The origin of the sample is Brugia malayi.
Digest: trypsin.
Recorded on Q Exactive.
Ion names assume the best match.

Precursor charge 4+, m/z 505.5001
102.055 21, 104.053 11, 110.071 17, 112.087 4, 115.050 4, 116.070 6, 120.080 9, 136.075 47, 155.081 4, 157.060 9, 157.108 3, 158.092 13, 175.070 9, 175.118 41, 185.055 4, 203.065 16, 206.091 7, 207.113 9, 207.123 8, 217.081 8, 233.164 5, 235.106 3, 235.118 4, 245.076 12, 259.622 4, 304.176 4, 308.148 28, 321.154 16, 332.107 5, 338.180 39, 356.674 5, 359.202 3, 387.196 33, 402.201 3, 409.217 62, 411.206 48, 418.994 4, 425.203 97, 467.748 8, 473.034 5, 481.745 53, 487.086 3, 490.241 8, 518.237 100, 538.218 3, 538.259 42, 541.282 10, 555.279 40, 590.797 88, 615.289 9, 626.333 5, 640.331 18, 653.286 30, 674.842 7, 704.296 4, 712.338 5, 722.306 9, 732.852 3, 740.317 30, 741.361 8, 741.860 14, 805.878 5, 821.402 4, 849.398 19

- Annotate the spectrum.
  518.237 = b4 | 425.203 = b7++ | 590.797 = b10++ | 409.217 = y3 | 481.745 = b8++ | 136.075 = Y immonium | 538.259 = y4 | 175.118 = y1 | 555.279 = b9++ | 338.180 = y2 | 387.196 = b3 | 653.286 = y5 | 740.317 = y6 | 308.148 = b5++ | 102.055 = E immonium | 849.398 = b7 | 640.331 = b11++ | 110.071 = H immonium | 321.154 = y2-NH3 | 203.065 = internal-SD | 741.860 = b13++ isotope | 158.092 = y1-NH3 | 245.076 = internal-DE | 104.053 = M immonium | 615.289 = b5 | 175.070 = internal-SD-CO | 120.080 = F immonium | 207.113 = internal-AY-CO | 722.306 = y6-H2O | 217.081 = internal-DE-CO | 490.241 = a4 | 207.123 = internal-PH-CO | 741.361 = b13++ | 674.842 = b12-H2O++ | 332.107 = internal-SDE | 712.338 = b6 | 356.674 = b6++ | 805.878 = b14++ | 185.055 = internal-SD-H2O | 821.402 = a7 | 259.622 = b4++ | 235.118 = internal-PH | 112.087 = R-NH3 immonium | 732.852 = b13-NH3++ | 157.108 = y1-H2O | 359.202 = a3 | 235.106 = internal-AY

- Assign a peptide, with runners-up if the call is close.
  RTEMPPHLFAVSDEAYR
Confidence: almost certain, 99%

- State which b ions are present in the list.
  b3, b4, b5, b6, b7, b8, b9, b10, b11, b13 and b14.

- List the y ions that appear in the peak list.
  y1, y2, y3, y4, y5 and y6.

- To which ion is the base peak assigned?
  For m/z 518.237, the assignment is b4: the first 4 residues (RTEM), charge 1+.